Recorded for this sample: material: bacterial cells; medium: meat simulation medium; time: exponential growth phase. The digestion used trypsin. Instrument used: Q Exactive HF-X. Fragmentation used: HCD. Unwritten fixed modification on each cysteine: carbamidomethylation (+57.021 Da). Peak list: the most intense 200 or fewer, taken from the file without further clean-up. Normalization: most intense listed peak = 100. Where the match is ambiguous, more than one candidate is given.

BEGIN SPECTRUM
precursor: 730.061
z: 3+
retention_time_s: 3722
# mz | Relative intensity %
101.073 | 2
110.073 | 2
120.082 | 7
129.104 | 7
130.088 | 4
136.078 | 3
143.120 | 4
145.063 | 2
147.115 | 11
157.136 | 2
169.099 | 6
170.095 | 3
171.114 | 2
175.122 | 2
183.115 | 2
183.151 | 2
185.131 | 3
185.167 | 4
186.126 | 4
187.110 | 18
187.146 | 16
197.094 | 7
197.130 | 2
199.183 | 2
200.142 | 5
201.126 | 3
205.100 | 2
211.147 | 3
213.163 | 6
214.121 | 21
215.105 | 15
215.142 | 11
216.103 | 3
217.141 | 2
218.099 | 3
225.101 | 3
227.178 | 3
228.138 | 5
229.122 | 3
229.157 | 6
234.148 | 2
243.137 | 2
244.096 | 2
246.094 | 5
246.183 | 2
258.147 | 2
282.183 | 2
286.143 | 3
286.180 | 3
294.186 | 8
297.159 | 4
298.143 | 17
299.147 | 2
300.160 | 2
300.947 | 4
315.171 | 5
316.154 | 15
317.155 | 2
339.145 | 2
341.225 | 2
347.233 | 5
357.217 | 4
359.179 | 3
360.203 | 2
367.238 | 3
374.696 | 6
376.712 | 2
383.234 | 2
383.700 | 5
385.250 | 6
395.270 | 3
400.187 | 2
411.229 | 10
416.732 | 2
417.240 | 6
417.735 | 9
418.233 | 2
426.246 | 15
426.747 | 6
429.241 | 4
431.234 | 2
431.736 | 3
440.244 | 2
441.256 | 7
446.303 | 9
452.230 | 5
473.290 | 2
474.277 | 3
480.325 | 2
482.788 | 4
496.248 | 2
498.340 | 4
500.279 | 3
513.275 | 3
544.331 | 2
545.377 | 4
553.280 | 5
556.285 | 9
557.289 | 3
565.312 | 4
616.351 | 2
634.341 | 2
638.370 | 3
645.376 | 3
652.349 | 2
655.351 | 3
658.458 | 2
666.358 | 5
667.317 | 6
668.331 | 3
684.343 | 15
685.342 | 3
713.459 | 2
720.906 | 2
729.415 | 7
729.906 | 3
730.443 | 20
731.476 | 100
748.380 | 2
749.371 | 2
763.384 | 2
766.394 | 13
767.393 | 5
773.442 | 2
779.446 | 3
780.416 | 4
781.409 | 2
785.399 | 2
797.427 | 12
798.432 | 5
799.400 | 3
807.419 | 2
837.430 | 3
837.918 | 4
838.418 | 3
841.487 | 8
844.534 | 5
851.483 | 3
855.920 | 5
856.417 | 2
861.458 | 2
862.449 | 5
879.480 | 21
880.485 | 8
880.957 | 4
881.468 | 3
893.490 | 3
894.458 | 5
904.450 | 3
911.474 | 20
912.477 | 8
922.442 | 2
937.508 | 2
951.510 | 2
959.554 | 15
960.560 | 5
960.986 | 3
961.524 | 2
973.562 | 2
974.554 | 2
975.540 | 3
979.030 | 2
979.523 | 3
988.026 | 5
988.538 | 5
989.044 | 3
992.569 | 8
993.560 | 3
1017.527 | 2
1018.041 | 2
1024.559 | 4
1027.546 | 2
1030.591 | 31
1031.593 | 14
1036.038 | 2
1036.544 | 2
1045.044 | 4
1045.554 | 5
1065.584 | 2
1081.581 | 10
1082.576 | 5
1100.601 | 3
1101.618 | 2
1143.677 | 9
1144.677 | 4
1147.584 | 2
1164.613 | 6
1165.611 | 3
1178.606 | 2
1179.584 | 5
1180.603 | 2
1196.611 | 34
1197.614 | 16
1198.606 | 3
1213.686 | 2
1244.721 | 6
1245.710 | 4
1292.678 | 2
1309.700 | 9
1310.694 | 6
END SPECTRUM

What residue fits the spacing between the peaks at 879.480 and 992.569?
The peaks are 113.089 apart, matching leucine or isoleucine (L/I) with residue mass 113.084.

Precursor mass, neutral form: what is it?
By the relation M = (m/z − 1.00728) × 3, M is 2187.161 Da.

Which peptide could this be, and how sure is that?
VNTISHNILN(+0.98)GLNLQDFFK
Probability correct: 99%
Other possibilities: none

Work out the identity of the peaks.
1196.61: y10, 879.48: b8, 214.12: b2, 911.47: y7, 298.14: b3-NH3, 1197.61: y10 M+1, 187.15: int. TI-CO, 684.34: y5, 766.39: b7, 797.43: y6, 147.12: y1, 215.14: int. TI, 411.23: b4-NH3, 1081.58: y9, 556.29: y4, 1309.70: y11, 992.57: b9, 912.48: y7 M+1, 880.49: b8 M+1, 294.19: y2, 120.08: immonium F, 129.10: y1-H2O, 441.26: y3, 197.09: b2-NH3, 374.70: b7-H2O^2, 1310.69: y11 M+1, 1164.61: b11, 667.32: y5-NH3, 767.39: b7 M+1, 862.45: b8-NH3, 1082.58: y9 M+1, 798.43: y6 M+1, 315.17: b3, 452.23: int. ISHN, 200.14: int. NI-CO, 228.14: int. NI, 988.03: y17^2, 383.70: b7^2, 1045.55: y18^2 M+1, 1179.58: y10-NH3, 1024.56: y8, 1045.04: y18^2, 297.16: b3-H2O, 143.12: int. GL-CO, 186.13: a2, 880.96: y15^2, 130.09: y1-NH3, 201.13: int. IS, 227.18: int. IL, 557.29: y4 M+1, 979.52: y17-NH3^2, 286.14: int. LN(+0.98)G, 685.34: y5 M+1, 851.48: a8, 225.10: int. SH, 655.35: y11^2, 975.54: b9-NH3, 229.12: int. LN(+0.98), 1165.61: b11 M+1, 431.74: b8-NH3^2, 216.10: int. NT, 110.07: immonium H, 440.24: b8^2, 749.37: b7-NH3, 974.55: b9-H2O, 199.18: int. IL-CO, 341.23: int. NIL, 339.15: int. SHN, 1036.54: y18-H2O^2 M+1, 183.12: int. IS-H2O, 197.13: int. TI-H2O, 748.38: b7-H2O, 652.35: b6, 171.11: int. GL, 101.07: immonium Q, 1178.61: y10-H2O, 299.15: b3-NH3 M+1, 431.23: b8-H2O^2, 937.51: y16^2, 1147.58: b11-NH3, 979.03: y17-H2O^2, 400.19: int. N(+0.98)GLN, 634.34: b6-H2O, 1292.68: y11-NH3, 1036.04: y18-H2O^2, 244.10: int. QD

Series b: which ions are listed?
b2, b3, b6, b7, b8, b9 and b11.

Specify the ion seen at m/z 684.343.
The ion at m/z 684.343 is y5, corresponding to the last 5 residues (QDFFK), charge 1+.

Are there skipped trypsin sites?
Zero.

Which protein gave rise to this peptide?
Peptidoglycan binding domain protein (BN424_mp0035, A0A1Z5AWZ2, Carnobacterium maltaromaticum), residues 249 to 267.